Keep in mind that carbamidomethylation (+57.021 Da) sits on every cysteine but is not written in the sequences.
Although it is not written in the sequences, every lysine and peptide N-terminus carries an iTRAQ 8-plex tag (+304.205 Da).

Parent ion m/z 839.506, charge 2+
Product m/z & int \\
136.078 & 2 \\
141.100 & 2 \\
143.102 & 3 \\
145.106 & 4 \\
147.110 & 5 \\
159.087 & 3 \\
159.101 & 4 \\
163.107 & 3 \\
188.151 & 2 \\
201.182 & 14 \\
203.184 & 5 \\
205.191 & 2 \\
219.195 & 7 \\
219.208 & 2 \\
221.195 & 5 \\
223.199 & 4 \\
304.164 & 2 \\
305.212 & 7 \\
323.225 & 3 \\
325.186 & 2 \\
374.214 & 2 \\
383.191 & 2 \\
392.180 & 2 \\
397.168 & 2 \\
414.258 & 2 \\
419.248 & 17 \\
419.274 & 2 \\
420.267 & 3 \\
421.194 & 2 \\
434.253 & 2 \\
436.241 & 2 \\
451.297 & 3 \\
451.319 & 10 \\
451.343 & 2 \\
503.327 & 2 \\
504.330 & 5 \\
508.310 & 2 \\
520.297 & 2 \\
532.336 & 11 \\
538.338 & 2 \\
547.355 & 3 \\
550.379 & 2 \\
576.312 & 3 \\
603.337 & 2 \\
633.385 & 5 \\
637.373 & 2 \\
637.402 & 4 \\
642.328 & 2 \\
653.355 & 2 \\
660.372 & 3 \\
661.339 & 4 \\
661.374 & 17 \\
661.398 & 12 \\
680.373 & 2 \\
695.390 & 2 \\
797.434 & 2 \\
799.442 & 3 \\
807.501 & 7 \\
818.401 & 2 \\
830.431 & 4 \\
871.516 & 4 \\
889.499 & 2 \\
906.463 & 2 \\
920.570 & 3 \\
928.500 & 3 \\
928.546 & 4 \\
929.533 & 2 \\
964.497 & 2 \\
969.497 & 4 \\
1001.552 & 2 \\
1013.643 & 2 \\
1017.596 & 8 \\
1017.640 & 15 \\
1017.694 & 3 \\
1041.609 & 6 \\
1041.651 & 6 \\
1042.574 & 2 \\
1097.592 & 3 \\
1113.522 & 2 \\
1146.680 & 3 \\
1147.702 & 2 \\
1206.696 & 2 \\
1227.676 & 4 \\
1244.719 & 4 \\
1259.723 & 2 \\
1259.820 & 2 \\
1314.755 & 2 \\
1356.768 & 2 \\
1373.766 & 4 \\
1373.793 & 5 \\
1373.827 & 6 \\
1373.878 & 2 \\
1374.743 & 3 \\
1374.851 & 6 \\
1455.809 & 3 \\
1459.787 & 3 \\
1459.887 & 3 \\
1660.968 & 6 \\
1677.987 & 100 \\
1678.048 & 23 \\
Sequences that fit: {"NLEPLGLWK": "confident, 99%"}
Molecular formula: C65[13C]14H128N18[15N]2O19; Theoretical neutral mass: 1677.0075 Da; Matched intensity: 22%; Bonds covered: 8 of 8; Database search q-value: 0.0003; Precursor neutral mass: 1676.997 Da
Labelled peaks:
451.319: y1
637.402: y2
807.501: y4
920.570: y5
1017.640: y6
1146.680: y7
419.248: b1
532.336: b2
661.374: b3
871.516: b5
928.546: b6
1041.609: b7
633.385: a3
305.212: cleaved tag

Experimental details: The sample material stems from Arachis hypogaea. Protease for the digest: trypsin. Measurements were performed with TripleTOF 5600 as the instrument.